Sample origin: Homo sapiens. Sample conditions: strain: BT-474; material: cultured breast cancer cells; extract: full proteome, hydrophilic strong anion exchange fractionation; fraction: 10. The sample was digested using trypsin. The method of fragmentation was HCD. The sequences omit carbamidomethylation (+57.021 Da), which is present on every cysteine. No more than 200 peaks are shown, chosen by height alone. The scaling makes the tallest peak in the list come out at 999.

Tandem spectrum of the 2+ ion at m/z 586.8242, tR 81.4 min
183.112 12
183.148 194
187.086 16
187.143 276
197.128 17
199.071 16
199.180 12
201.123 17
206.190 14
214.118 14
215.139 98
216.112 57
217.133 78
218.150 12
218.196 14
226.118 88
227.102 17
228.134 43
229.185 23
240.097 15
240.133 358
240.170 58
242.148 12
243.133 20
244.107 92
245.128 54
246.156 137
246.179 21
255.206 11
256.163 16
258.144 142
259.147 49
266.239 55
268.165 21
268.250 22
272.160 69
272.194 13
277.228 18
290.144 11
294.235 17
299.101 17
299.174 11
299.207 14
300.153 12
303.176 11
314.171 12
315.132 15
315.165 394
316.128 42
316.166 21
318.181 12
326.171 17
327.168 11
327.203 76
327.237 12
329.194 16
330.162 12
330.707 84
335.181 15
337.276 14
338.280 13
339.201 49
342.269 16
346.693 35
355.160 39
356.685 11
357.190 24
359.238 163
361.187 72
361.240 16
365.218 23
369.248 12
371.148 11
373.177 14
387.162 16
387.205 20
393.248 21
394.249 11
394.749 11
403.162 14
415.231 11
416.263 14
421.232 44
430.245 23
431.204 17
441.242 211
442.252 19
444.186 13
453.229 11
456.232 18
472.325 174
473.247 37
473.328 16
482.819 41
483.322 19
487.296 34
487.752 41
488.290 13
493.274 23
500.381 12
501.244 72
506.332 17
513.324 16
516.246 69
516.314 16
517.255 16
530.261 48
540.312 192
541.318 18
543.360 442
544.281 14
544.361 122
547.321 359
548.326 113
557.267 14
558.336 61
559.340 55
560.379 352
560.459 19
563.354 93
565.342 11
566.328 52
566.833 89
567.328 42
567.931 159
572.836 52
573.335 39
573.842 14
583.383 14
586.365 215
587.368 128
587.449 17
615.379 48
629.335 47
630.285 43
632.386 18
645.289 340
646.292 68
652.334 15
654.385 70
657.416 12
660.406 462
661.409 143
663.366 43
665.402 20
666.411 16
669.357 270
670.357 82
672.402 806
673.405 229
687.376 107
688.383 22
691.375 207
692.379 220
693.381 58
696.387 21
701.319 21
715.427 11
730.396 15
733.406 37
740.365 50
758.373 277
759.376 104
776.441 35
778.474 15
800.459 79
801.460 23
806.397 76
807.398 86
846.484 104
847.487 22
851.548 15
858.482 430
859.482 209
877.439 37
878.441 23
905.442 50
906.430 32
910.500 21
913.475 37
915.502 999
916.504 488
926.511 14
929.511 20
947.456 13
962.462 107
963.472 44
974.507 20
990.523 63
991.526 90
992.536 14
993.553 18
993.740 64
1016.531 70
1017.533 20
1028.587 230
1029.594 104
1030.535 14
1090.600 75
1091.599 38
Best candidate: [+43.0058]-TLGWEALLAR, almost certain, 99%
Modified residues: carbamylation on the N-terminus; Monoisotopic mass: 1171.6350 Da; Mass error: -0.9 ppm; Intensity explained: 39%; Source protein: Serine/threonine-protein kinase N1 (PKN1, Q16512); Location: 876-885; Organism: Homo sapiens; Observed mass: 1171.634 Da
Assigned peaks:
240.13 b2-H2O
246.16 y2
258.14 b2
259.15 b2 13C
314.17 int. EAL
315.17 b3
316.17 b3 13C
357.19 int. LGW
359.24 y3
369.25 int. ALLA
421.23 y7-NH3++
444.19 int. GWEA
472.33 y4
473.25 a4
473.33 y4 13C
501.24 b4
543.36 y5
544.36 y5 13C
630.29 b5
654.39 y6-H2O
672.40 y6
673.41 y6 13C
701.32 b6
858.48 y7
859.48 y7 13C
915.50 y8
916.50 y8 13C
1028.59 y9
1029.59 y9 13C